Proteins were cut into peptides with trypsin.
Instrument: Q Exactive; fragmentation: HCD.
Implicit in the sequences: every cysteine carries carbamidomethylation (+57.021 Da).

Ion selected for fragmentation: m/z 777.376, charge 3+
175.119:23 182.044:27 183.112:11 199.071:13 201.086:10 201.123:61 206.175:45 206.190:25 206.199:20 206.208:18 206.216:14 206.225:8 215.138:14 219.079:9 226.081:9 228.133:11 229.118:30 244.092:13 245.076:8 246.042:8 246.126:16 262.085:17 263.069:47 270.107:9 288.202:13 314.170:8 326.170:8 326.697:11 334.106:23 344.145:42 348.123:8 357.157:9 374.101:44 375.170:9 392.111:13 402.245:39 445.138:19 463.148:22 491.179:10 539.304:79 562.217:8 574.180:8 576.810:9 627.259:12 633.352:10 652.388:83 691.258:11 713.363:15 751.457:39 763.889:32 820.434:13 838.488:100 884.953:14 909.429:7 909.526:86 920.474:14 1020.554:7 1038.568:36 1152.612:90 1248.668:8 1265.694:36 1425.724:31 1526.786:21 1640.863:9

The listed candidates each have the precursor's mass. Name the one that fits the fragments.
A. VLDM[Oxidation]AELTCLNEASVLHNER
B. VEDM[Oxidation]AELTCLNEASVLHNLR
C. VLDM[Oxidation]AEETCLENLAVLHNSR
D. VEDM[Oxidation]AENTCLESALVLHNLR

B, namely VEDM[Oxidation]AELTCLNEASVLHNLR. Matched b and y ions by option: 1 for A, 26 for B, 10 for C and 15 for D.

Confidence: very high
Peak identities: 175.119 y1; 288.202 y2; 402.245 y3; 539.304 y4; 652.388 y5; 326.697 y5^2; 751.457 y6; 838.488 y7; 909.526 y8; 1038.568 y9; 1152.612 y10; 576.810 y10^2; 1265.694 y11; 633.352 y11^2; 1425.724 y12; 713.363 y12^2; 1526.786 y13; 763.889 y13^2; 820.434 y14^2; 884.953 y15^2; 920.474 y16^2; 229.118 b2; 344.145 b3; 491.179 b4; 562.217 b5; 691.258 b6; 1020.554 y9-18; 1248.668 y11-17; 627.259 b6-64; 201.123 a2; 201.086 AE internal; 215.138 LT internal; 219.079 M[Oxidation]A internal; 226.081 NE-18 internal; 228.133 LN internal; 244.092 NE internal; 245.076 ED internal; 262.085 TC internal; 263.069 DM[Oxidation] internal; 314.170 AEL internal; 334.106 DM[Oxidation]A internal; 348.123 M[Oxidation]AE internal; 357.157 LTC-18 internal; 374.101 EDM[Oxidation]-18 internal; 375.170 LTC internal; 392.111 EDM[Oxidation] internal; 463.148 EDM[Oxidation]A internal